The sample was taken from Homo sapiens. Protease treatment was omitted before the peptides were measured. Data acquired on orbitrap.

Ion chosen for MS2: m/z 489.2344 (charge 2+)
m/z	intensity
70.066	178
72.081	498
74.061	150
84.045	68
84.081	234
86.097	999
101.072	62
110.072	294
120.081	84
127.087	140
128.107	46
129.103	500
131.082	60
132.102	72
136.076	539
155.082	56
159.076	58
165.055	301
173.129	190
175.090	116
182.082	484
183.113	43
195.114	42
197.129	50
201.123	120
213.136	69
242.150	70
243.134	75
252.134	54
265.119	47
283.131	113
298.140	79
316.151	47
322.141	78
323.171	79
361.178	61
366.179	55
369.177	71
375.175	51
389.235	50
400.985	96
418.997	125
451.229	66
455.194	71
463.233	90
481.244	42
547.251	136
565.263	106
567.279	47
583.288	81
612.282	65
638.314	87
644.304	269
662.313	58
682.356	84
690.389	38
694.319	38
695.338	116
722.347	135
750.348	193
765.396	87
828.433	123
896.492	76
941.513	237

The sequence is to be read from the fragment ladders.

Neutral mass 976.454 Da (precursor m/z 489.2344, 2+).

y series | from C-terminus | start H2O + H+ (19.018):
y1 182.082: +163.064 = Y
y2 283.131: +101.049 = T
y ion 565.263: +282.132 = an unread stretch
y ion 662.313: +97.050 = P
Last y ion to whole peptide (MH+): 315.15 = an unread stretch

The b series goes from the N-terminus, and its starting value is a proton (1.007):
b2 201.123: +200.116 = a gap, perhaps L/I + S, or T + V
b3 316.151: +115.028 = D
b ion 567.279: +251.128 = an unread stretch
b ion 638.314: +71.035 = A
b ion 695.338: +57.024 = G
From the final b ion to the whole peptide (MH+ minus water): 264.11 = a gap, perhaps T + Y

Joining the ladders at b 567.279 and y 565.263: 154.07 = a gap, perhaps G + P

Together the steps give [200.116 Da]DP[154.07 Da]AGTY, with each open stretch written as its mass.

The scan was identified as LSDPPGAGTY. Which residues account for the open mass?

LS weighs 200.116, for the gap of 200.116.
PG weighs 154.074, for the gap of 154.07.
Whole peptide: calculated 976.450 Da, measured 976.454.

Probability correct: 99%
Matched peaks:
182.082  y1
283.131  y2
565.263  y6
662.313  y7
201.123  b2
316.151  b3
567.279  b6
638.314  b7
695.338  b8
265.119  y2-H2O
322.141  y3-H2O
547.251  y6-H2O
644.304  y7-H2O
183.113  b2-H2O
298.140  b3-H2O
173.129  a2
127.087  internal-PG-CO
131.082  internal-GT-CO
155.082  internal-PG
159.076  internal-GT
195.114  internal-PP
252.134  internal-PPG
323.171  internal-PPGA
481.244  internal-PPGAGT
70.066  P immonium
74.061  T immonium
86.097  L/I immonium
136.076  Y immonium